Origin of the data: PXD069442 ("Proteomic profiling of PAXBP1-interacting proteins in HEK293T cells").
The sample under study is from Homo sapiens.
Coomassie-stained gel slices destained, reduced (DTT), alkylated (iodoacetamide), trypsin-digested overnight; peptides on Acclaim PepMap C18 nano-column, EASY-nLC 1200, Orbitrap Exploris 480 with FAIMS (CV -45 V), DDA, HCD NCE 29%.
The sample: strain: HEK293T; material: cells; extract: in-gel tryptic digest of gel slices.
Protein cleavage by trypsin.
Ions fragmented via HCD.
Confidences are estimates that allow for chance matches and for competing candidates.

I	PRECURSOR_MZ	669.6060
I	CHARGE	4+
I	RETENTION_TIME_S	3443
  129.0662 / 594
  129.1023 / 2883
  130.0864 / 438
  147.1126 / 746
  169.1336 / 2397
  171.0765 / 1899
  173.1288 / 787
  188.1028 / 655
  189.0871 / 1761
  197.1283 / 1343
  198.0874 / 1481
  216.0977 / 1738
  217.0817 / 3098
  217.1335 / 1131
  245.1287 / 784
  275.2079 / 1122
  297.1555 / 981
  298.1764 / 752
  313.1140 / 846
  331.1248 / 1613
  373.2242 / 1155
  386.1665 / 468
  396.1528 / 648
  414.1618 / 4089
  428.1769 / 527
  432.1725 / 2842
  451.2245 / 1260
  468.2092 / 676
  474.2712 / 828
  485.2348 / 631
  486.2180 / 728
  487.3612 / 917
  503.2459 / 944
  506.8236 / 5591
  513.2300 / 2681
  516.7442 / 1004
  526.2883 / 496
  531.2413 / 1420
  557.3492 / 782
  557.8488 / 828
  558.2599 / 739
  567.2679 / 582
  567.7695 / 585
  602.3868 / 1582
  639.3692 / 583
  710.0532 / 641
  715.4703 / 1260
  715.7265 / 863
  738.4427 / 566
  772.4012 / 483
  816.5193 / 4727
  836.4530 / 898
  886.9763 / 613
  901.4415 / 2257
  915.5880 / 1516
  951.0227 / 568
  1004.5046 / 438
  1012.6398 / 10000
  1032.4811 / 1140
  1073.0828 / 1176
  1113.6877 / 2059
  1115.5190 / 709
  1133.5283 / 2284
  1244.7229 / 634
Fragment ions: y1-H2O = 129.1023; y1-NH3 = 130.0864; y1 = 147.1126; internal VP-CO = 169.1336; internal NT-CO = 188.1028; a2 = 189.0871; internal VP = 197.1283; internal NT-H2O = 198.0874; internal NT = 216.0977; b2 = 217.0817; internal PF-CO = 217.1335; internal PF = 245.1287; y2 = 275.2079; internal TVP = 298.1764; b3-H2O = 313.1140; b3 = 331.1248; internal PFK = 373.2242; b4-H2O = 414.1618; internal PSNE = 428.1769; b4 = 432.1725; internal PFKT = 474.2712; y4 = 487.3612; a5 = 503.2459; y9^2+ = 506.8236; b5-H2O = 513.2300; internal PVTID = 526.2883; b5 = 531.2413; y10^2+ = 557.3492; y10^2+ 13C = 557.8488; y5 = 602.3868; internal PVTIDL = 639.3692; y6 = 715.4703; y19^3+ = 715.7265; y7 = 816.5193; y15^2+ = 836.4530; y16^2+ = 886.9763; y8 = 915.5880; y17^2+ = 951.0227; b9 = 1004.5046; y9 = 1012.6398; y19^2+ = 1073.0828; y10 = 1113.6877; y11 = 1244.7229
ID: TDNTVPFKTPSNEMTPVTIDLVKK
Certainty: high
Modified residues: none | Theoretical neutral mass: 2674.3888 Da | Error: +2.3 ppm | Matched intensity: 79% | Backbone bonds with an ion: 17 of 23 | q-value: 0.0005 | Neutral mass: 2674.395 Da